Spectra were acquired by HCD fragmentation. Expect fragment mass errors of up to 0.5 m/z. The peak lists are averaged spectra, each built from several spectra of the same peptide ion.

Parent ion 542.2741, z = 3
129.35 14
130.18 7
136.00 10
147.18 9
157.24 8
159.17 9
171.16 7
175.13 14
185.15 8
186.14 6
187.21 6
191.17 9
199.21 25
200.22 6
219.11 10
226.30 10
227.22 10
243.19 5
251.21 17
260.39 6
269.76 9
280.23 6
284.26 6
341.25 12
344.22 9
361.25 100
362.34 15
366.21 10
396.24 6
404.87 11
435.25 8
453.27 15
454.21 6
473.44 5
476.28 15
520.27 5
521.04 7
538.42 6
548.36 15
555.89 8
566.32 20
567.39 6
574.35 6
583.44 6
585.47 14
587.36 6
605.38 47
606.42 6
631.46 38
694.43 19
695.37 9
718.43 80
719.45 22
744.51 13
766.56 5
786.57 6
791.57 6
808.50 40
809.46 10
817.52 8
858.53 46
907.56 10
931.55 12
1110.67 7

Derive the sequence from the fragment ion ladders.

The precursor is at m/z 542.2741, its charge is 3+, and its neutral mass is 1623.800 Da.

Starting from water plus a proton (19.018), the y series reads from the C-terminus:
y1 175.13: +156.11 = R
y2 361.25: +186.12 = W
y3 476.28: +115.03 = D
y4 605.38: +129.10 = E
y5 718.43: +113.05 = L/I
y6 817.52: +99.09 = V
y7 931.55: +114.03 = N
Delta mass, final y ion to intact peptide (MH+): 693.26 = a gap that this step does not resolve

In the b series, reading runs from the N-terminus and begins at a proton (1.007):
b2 251.21: +250.20 = a gap (could be C + F, or C + M(+15.99), or H + L/I, or S + Y, in either order)
b3 366.21: +115.00 = D
b4 453.27: +87.06 = S
b5 566.32: +113.05 = L/I
b6 694.43: +128.11 = K/Q
b7 808.50: +114.07 = N
b8 907.56: +99.06 = V

Sequence with mass gaps: [gap 250.20]DSL(K/Q)NVLEDWR. Any L could be I.

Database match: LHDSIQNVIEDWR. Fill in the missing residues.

LH accounts for the 250.20 gap (calc. 250.143).
Peptide mass: 1623.801 Da (calculated).

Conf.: 99%
Peak assignments:
  361.25 y2
  718.43 y5
  605.38 y4
  808.50 b7
  719.45 y5 M+1
  566.32 b5
  694.43 b6
  251.21 b2
  362.34 y2 M+1
  476.28 y3
  548.36 b5-H2O
  453.27 b4
  175.13 y1
  931.55 y7
  404.87 b7++
  227.22 b4++
  907.56 b8
  366.21 b3
  809.46 b7 M+1
  344.22 y2-NH3
  695.37 b6 M+1
  159.17 Imm-W
  817.52 y6
  157.24 y1-H2O
  435.25 b4-H2O
  606.42 y4 M+1
  567.39 b5 M+1
  538.42 a5